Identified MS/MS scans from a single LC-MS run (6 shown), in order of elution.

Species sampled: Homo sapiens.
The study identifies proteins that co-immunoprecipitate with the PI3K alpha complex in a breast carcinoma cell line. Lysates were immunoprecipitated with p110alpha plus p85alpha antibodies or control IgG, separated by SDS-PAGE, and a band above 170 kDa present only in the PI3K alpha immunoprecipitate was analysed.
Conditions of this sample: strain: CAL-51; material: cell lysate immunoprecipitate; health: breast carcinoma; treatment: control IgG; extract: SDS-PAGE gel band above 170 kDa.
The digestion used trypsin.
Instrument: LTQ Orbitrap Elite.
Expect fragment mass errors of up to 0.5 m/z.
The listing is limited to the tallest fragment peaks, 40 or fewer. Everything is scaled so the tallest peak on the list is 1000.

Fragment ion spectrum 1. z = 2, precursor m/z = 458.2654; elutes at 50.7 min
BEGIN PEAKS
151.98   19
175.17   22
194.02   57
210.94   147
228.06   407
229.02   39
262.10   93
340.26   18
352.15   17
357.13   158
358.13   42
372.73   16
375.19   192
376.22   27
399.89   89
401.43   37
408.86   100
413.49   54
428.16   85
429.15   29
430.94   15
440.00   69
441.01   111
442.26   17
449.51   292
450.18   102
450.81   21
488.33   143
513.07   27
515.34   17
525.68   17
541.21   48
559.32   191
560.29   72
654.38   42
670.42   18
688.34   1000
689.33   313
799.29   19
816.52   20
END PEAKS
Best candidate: VQEAILSR
Conf.: 0.99
Peak annotations: y(6) at 688.34, b(2) at 228.06, y(6) 13C at 689.33, precursor-H2O++ at 449.51, y(3) at 375.19, y(5) at 559.32, b(3) at 357.13, b(2)-NH3 at 210.94, y(4) at 488.33, precursor-NH3++ at 450.18, y(7)++ at 408.86, y(2) at 262.10, y(7)-H2O++ at 399.89, b(4) at 428.16, y(5) 13C at 560.29, b(5) at 541.21, b(6) at 654.38, b(4) 13C at 429.15, y(3) 13C at 376.22, y(1) at 175.17, y(7) at 816.52

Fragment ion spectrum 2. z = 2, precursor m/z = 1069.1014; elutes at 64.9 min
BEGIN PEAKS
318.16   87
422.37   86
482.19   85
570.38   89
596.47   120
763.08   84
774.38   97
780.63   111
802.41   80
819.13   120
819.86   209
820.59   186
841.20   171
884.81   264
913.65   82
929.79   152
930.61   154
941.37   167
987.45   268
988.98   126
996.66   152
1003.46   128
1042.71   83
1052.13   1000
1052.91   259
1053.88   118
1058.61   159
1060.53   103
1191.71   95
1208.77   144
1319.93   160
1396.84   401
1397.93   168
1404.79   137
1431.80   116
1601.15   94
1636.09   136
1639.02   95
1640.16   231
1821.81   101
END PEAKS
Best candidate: QKIENKPLQEQLSVNQIK
Conf.: 0.90
Peak annotations: y(12) at 1396.84, y(15)++ at 884.81, b(7)-H2O at 820.59, y(12) 13C at 1397.93, y(16)++ at 941.37, b(11)-NH3 at 1319.93, y(9) at 1058.61, y(8) at 929.79, b(10) at 1208.77, b(14) at 1636.09, b(5)-NH3 at 596.47, b(12)-H2O at 1431.80, precursor-H2O++ at 1060.53, b(10)-NH3 at 1191.71, y(14) at 1639.02, b(4)-NH3 at 482.19, y(13)++ at 763.08

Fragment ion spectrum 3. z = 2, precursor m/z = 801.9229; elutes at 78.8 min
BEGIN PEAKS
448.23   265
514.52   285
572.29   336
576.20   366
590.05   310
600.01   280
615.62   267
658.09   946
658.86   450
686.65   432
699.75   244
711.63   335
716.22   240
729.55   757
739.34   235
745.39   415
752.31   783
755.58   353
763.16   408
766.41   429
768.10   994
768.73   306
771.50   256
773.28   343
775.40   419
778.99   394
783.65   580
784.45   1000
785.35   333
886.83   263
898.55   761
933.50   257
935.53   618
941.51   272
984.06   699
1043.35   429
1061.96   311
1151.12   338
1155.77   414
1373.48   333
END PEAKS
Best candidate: VIEEAQKLEDVMAK
Conf.: 0.90
Peak annotations: y(13)++ at 752.31, b(10) at 1155.77, a(5) at 514.52, y(4) at 448.23, y(8) at 933.50

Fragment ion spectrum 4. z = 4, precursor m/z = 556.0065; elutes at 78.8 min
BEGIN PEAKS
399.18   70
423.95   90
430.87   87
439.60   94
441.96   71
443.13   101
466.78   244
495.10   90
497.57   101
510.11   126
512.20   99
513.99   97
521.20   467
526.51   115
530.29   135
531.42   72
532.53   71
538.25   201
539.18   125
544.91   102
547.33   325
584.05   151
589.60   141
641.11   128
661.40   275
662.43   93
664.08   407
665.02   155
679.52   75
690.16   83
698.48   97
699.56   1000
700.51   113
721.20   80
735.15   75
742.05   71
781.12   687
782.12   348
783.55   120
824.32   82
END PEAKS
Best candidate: KTENGMYAC[Carbamidomethyl]DLC[Carbamidomethyl]DKIFQK
Conf.: 0.90
Peak annotations: y(11)++ at 699.56, y(12)++ at 781.12, y(12)+++ at 521.20, y(10)++ at 664.08, b(6) at 661.40, y(11)+++ at 466.78, y(9)++ at 584.05, b(5) at 530.29, y(8)++ at 526.51, y(10)+++ at 443.13, b(5)-H2O at 512.20, b(6) 13C at 662.43, b(7) at 824.32

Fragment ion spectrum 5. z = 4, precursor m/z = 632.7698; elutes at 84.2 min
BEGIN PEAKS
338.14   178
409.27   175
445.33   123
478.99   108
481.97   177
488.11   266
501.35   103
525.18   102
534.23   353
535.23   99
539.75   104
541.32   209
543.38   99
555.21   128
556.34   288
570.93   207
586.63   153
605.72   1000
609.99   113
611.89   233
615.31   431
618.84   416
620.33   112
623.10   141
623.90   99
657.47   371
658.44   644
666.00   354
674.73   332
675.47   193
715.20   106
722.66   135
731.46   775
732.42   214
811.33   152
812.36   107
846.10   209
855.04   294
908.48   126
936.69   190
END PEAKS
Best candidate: HEKNEDNFSC[Carbamidomethyl]SLC[Carbamidomethyl]SYTFAYR
Conf.: 0.90
Peak annotations: b(12)++ at 731.46, b(16)+++ at 658.44, y(5) at 657.47, b(11)-H2O++ at 666.00, y(8)++ at 534.23, b(11)++ at 674.73, b(14)++ at 855.04, y(4) at 556.34, b(12)+++ at 488.11, b(14)-H2O++ at 846.10, b(15)++ at 936.69, y(2) at 338.14, y(3) at 409.27, b(13)++ at 811.33, b(5)-H2O at 620.33

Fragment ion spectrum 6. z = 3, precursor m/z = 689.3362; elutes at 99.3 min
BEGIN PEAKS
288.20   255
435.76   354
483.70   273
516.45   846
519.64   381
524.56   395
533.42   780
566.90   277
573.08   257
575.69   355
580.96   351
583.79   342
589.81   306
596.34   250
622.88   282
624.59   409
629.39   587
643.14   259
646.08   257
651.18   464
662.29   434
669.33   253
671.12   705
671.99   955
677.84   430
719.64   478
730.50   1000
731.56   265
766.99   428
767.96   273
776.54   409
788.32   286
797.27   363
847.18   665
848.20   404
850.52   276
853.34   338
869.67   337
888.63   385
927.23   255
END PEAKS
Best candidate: M[Oxidation]FDSSGNNPVLSATINNLR
Conf.: 0.90
Peak annotations: y(6) at 730.50, y(4) at 516.45, b(10)++ at 533.42, y(5) at 629.39, b(14)++ at 719.64, b(12)-H2O++ at 624.59, y(8) at 888.63, b(11)-H2O++ at 580.96, b(11)++ at 589.81, b(9)++ at 483.70, y(6) 13C at 731.56, y(2) at 288.20